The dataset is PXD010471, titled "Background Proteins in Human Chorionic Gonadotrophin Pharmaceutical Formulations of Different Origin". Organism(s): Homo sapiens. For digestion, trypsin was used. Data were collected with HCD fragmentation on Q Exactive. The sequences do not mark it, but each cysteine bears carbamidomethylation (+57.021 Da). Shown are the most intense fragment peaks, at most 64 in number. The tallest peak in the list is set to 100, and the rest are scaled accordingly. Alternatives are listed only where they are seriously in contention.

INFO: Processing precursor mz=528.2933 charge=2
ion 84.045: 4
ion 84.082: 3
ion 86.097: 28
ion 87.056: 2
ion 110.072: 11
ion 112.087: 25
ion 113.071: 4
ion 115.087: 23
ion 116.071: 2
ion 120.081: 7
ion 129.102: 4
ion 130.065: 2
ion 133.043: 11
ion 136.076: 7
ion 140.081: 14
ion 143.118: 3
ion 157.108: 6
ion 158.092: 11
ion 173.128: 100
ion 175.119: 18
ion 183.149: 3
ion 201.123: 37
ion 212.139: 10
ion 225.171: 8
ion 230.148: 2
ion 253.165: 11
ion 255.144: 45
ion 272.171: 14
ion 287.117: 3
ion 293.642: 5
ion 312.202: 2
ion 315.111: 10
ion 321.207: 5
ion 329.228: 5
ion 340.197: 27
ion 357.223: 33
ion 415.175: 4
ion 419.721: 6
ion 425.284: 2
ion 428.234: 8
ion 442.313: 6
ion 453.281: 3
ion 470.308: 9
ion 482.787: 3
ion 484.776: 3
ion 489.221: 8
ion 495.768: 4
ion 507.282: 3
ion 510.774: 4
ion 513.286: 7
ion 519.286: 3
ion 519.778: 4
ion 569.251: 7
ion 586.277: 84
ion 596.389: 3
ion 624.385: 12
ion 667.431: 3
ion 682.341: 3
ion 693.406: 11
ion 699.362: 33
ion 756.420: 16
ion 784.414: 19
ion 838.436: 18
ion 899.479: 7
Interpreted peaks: 175.119: y1 +R; 489.221: y4 +GPC; 586.277: y5 +P; 293.642: y5++; 699.362: y6 +L; 484.776: y8++ +RL; 357.223: b3 +SRL; 470.308: b4 +L; 624.385: b6 +PG; 157.108: y1-H2O; 158.092: y1-NH3; 415.175: y3-NH3; 569.251: y5-NH3; 682.341: y6-NH3; 340.197: b3-NH3; 453.281: b4-NH3; 329.228: a3; 442.313: a4; 596.389: a6; 519.286: prec-H2O++; 519.778: prec-NH3++; 315.111: internal GPC; 86.097: immonium L/I; 112.087: immonium R-NH3; 133.043: immonium C(cam)
Top candidate: SRLLPGPCR (60%) / SLRPLGPCR (10%)
Neutral mass: 1054.572 Da